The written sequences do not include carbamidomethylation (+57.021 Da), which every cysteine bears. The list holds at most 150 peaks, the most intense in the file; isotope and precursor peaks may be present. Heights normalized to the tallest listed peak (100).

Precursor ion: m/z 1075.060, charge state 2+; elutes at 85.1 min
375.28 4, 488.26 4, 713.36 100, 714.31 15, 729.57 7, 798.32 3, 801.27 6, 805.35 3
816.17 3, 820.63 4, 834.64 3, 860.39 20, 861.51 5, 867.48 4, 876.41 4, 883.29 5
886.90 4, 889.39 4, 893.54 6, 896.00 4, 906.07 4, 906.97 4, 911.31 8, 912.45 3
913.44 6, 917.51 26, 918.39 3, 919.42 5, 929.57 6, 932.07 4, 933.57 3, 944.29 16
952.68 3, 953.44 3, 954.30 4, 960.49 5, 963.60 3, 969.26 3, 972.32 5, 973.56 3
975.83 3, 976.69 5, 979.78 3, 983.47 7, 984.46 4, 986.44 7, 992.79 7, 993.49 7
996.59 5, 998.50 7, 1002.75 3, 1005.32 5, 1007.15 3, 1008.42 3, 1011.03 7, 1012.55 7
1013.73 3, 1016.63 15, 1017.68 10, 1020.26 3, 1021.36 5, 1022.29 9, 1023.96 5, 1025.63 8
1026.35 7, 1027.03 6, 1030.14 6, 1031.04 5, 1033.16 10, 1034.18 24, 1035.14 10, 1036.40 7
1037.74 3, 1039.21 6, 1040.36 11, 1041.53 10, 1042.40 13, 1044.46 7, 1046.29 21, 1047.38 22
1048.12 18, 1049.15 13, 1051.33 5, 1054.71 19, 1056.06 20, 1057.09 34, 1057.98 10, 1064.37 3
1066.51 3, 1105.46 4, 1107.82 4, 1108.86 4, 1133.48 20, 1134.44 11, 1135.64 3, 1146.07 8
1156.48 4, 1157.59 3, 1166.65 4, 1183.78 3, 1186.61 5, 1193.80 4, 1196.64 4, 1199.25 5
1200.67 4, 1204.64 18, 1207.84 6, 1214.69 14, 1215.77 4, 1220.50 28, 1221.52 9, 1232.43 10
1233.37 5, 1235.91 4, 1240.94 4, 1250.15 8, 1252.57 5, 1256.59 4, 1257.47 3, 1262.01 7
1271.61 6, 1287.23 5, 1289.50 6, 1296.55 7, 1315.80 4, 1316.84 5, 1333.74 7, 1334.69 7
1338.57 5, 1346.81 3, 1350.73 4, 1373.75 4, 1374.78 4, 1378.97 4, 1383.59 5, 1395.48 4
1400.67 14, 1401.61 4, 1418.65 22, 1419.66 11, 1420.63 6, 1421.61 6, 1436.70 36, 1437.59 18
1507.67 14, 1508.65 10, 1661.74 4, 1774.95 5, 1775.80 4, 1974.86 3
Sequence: GALTSLVSSLSSEGFPQLAER (99%)
Chemical formula: C93H153N25O33 | Matched intensity: 39% | Cleavages seen: 9 of 20 | Neutral mass: 2148.105 Da
Fragment ions: y3 = 375.28; y4 = 488.26; y6 = 713.36; y6 M+1 = 714.31; b9-H2O = 798.32; y7 = 860.39; y7 M+1 = 861.51; y8 = 917.51; y8 M+1 = 918.39; b10 = 929.57; b11-H2O = 998.50; b11 = 1016.63; b11 M+1 = 1017.68; y9 or y20++ = 1046.29; y10 = 1133.48; y10 M+1 = 1134.44; b13-H2O = 1214.69; b13-H2O M+1 = 1215.77; y11 = 1220.50; y11 M+1 = 1221.52; b13 = 1232.43; b13 M+1 = 1233.37; b14-H2O = 1271.61; b15-H2O = 1418.65; b15-H2O M+1 = 1419.66; b15 = 1436.70; b15 M+1 = 1437.59; y14 = 1507.67; y14 M+1 = 1508.65; b17 = 1661.74; b18 = 1774.95; b18 M+1 = 1775.80; b20 = 1974.86

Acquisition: For digestion, trypsin was used. Acquired with CID fragmentation. Fragment m/z values are accurate only to about 0.5.